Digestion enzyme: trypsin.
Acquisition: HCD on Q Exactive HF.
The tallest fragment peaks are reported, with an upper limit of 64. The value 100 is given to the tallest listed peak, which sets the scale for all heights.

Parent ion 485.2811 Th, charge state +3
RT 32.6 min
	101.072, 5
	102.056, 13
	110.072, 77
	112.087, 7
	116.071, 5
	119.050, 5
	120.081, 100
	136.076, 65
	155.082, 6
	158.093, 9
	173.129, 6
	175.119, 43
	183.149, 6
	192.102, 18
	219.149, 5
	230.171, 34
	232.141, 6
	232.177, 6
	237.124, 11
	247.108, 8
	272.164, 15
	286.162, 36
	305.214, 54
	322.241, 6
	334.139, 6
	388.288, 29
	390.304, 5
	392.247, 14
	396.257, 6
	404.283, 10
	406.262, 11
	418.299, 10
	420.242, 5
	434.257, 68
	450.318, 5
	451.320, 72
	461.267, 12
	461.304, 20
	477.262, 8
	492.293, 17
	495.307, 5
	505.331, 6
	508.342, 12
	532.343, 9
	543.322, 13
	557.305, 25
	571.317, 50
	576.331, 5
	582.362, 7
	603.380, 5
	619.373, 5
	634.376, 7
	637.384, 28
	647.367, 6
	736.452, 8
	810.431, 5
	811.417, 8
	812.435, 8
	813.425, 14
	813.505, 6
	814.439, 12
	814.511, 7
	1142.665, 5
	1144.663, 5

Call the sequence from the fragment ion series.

Precursor m/z = 485.2811, charge = 3+, neutral mass = 1452.821 Da.

With water plus a proton (19.018) as the starting point, the y ladder from the C-terminus reads:
y1 451.320: +432.302 = K(+304.21)
y ion 637.384: +186.064 = possibly W, or A + D, or E + G (order not shown)
y ion 736.452: +99.068 = V
Step from the final y ion to the whole peptide (MH+): 717.38 = a gap, left open

Here is the b series, read from the N-terminus and starting from a proton (1.007):
b1 434.257: +433.250 = E with the terminal +304.21
b2 571.317: +137.060 = H

From b 571.317, y 736.452 and the neutral mass: 147.07 = F

That gives (+304.21)-EHFV<gap 186.064>K(+304.21); these steps do not settle the rest.

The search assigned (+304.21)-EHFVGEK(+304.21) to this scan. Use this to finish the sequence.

186.064: GE, 186.064 by calculation
Peptide mass: 1452.822 Da (calculated).

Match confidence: 0.98
What each peak is:
102.056: imm E
110.072: imm H
120.081: imm F
286.162: b2^2
305.214: tag ion
406.262: a1
434.257: b1
451.320: y1
543.322: a2
571.317: b2
619.373: y3-H2O
637.384: y3
736.452: y4